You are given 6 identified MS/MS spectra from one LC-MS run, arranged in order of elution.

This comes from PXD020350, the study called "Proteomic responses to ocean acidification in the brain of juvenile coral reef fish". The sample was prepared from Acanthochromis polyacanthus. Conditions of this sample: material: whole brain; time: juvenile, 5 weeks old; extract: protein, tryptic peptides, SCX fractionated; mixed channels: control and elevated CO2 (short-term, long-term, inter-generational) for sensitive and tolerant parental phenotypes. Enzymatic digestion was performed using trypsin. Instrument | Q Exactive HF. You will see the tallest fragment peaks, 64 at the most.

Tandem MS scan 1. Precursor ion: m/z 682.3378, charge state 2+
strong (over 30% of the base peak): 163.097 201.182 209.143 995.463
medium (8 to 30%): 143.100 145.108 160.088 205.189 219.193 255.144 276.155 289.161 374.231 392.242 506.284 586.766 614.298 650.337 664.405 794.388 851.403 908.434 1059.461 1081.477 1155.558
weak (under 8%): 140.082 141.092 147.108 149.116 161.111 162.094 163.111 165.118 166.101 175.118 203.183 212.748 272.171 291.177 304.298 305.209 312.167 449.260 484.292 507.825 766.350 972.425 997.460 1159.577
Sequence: (itraq8)-SGGPM(ox)GGGGGGPR 90%
Formula: C47[13C]7H90N19[15N]O19S; Explained intensity: 22%; Source protein: Serine/arginine-rich splicing factor 9 (A0A3Q1GDV9)
Peak annotations: 908.434 -> y12-64 | 392.242 -> b1 | 614.298 -> y8 | 794.388 -> y10-64 | 255.144 -> y2-17 | 506.284 -> b3 | 650.337 -> parent-64^2+ | 851.403 -> y11-64 | 272.171 -> y2 | 449.260 -> b2 | 312.167 -> y3-17 | 175.118 -> y1 | 972.425 -> y12 | 305.209 -> whole tag

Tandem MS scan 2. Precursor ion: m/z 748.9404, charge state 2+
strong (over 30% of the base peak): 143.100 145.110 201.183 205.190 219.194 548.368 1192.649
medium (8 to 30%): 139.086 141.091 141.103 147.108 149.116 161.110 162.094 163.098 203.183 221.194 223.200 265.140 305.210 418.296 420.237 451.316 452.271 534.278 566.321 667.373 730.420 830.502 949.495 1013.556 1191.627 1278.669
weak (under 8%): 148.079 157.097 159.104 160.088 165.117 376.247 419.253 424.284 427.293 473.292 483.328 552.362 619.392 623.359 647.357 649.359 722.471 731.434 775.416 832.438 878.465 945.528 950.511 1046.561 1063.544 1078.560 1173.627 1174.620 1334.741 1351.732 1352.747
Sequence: (itraq8)-FNTPNAPK(itraq8) 90%
Formula: C54[13C]14H109N17[15N]2O18; Explained intensity: 16%
Peak annotations: 548.368 -> y2 | 305.210 -> whole tag | 451.316 -> y1 | 667.373 -> b3 | 566.321 -> b2 | 830.502 -> y5 | 949.495 -> b6 | 878.465 -> b5 | 1046.561 -> b7 | 649.359 -> b3-18 | 424.284 -> a1

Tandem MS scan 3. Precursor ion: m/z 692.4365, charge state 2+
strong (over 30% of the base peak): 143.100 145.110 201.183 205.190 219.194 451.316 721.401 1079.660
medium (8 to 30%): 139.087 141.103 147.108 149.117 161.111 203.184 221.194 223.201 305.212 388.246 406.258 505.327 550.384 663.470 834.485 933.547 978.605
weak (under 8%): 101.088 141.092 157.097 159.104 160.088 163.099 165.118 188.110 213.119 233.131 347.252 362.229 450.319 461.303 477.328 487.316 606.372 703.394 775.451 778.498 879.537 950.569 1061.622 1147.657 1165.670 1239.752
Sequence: (itraq8)-TVTDLVK(itraq8) 99%
Formula: C48[13C]14H110N14[15N]2O18; Explained intensity: 30%; Source protein: Guanine nucleotide-binding protein subunit gamma (A0A3Q1F2M9)
Peak annotations: 451.316 -> y1 | 721.401 -> b4 | 406.258 -> b1 | 663.470 -> y3 | 834.485 -> b5 | 933.547 -> b6 | 505.327 -> b2 | 305.212 -> whole tag | 550.384 -> y2 | 978.605 -> y6 | 487.316 -> b2-18 | 879.537 -> y5 | 703.394 -> b4-18 | 778.498 -> y4 | 477.328 -> a2 | 606.372 -> b3

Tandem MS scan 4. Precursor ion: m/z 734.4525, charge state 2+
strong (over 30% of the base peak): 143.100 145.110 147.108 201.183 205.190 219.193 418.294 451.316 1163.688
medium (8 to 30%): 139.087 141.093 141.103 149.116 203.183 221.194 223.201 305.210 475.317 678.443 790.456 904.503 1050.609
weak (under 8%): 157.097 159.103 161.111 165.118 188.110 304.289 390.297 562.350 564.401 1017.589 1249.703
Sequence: (itraq8)-IGSIDNIK(itraq8) 99%
Formula: C51[13C]14H114N16[15N]2O19; Explained intensity: 33%
Peak annotations: 418.294 -> b1 | 451.316 -> y1 | 305.210 -> whole tag | 1050.609 -> y7 | 678.443 -> y3 | 790.456 -> b5 | 904.503 -> b6 | 475.317 -> b2 | 1017.589 -> b7 | 390.297 -> a1 | 562.350 -> b3 | 564.401 -> y2

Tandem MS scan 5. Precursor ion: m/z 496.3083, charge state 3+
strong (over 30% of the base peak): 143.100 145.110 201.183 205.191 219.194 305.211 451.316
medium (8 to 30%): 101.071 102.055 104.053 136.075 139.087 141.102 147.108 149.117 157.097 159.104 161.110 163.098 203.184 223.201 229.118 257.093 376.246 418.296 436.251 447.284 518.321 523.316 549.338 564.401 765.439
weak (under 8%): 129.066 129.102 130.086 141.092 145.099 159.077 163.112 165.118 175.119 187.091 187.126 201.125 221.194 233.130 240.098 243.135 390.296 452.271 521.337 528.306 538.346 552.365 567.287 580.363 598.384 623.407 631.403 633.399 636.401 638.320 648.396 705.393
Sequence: (itraq8)-FALEVATK(itraq8) 99%
Formula: C55[13C]14H115N15[15N]2O18; Explained intensity: 23%; Source protein: Aminopeptidase (A0A3Q1G8D2)
Peak annotations: 451.316 -> y1 | 305.211 -> whole tag | 102.055 -> immonium E | 518.321 -> y7^2+ | 523.316 -> b2 | 765.439 -> b4 | 552.365 -> y2 | 636.401 -> b3 | 623.407 -> y3

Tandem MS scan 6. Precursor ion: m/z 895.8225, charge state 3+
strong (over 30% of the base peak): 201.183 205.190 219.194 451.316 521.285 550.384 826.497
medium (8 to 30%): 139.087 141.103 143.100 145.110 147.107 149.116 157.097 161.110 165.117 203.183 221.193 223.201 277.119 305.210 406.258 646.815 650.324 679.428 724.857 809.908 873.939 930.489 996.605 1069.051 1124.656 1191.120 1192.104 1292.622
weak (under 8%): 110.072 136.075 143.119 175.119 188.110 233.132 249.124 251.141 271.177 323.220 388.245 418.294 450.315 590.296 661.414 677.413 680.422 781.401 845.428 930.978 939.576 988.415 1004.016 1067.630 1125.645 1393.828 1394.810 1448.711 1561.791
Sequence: (itraq8)-TDELREEDVGLGAGLFEVK(itraq8) 99%
Formula: C104[13C]14H193N29[15N]2O39; Explained intensity: 41%
Peak annotations: 451.316 -> y1 | 550.384 -> y2 | 521.285 -> b2 | 826.497 -> y4 | 679.428 -> y3 | 305.210 -> whole tag | 873.939 -> b14^2+ | 646.815 -> b8^2+ | 996.605 -> y6 | 1292.622 -> b8 | 1124.656 -> y8 | 650.324 -> b3 | 930.489 -> b15^2+ | 724.857 -> b10^2+ | 406.258 -> b1 | 809.908 -> b12^2+ | 661.414 -> y3-18 | 1393.828 -> y11 | 781.401 -> b11^2+ | 1561.791 -> b11 | 1004.016 -> b16^2+ | 1067.630 -> y7 | 939.576 -> y5 | 1448.711 -> b10 | 845.428 -> b13^2+